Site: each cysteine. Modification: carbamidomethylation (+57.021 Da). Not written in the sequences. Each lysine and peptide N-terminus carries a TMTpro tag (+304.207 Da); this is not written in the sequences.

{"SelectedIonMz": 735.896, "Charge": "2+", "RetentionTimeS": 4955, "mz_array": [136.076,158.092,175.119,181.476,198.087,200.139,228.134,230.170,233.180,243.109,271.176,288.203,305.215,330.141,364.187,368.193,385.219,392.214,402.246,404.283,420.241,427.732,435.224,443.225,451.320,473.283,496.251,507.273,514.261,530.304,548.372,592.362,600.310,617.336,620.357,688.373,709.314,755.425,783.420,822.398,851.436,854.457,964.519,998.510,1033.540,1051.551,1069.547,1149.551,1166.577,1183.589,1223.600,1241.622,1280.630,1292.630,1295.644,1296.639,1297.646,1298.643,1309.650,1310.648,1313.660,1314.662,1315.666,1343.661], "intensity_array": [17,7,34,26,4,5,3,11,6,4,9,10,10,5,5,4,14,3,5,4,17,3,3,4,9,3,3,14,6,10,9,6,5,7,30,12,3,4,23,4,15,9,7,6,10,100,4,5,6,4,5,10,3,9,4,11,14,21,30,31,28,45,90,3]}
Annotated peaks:
136.08 Y immonium
158.09 y1-NH3
175.12 y1
200.14 internal-NL-CO
228.13 internal-NL
243.11 internal-GAN
271.18 y2-NH3
288.20 y2
305.22 cleaved tag
330.14 internal-SGAN
364.19 internal-SLY
385.22 y3-NH3
402.25 y3
420.24 b1
435.22 internal-SLYA
473.28 y4
507.27 b2
530.30 y5
592.36 a3
600.31 y6-NH3
617.34 y6
620.36 b3
688.37 y7
755.43 a4
783.42 b4
851.44 y8
854.46 b5
964.52 y9
998.51 b7
1033.54 y10-H2O
1051.55 y10
1069.55 b8
1183.59 b9
Candidates, best first:
1) DSLYASGANLR (0.99)
Modified residues: only the fixed ones; Observed mass: 1469.777 Da

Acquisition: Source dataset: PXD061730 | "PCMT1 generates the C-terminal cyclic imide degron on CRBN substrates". The study's record names Homo sapiens and Mus musculus. Experimental condition: run type: fraction series; material: hippocampus; tmt channels: wild type and Crbn knockout mice (4 each); fraction: 4. Proteolysis was carried out with trypsin. The peptide ions were fragmented by HCD; the mass spectrometer was Orbitrap Eclipse.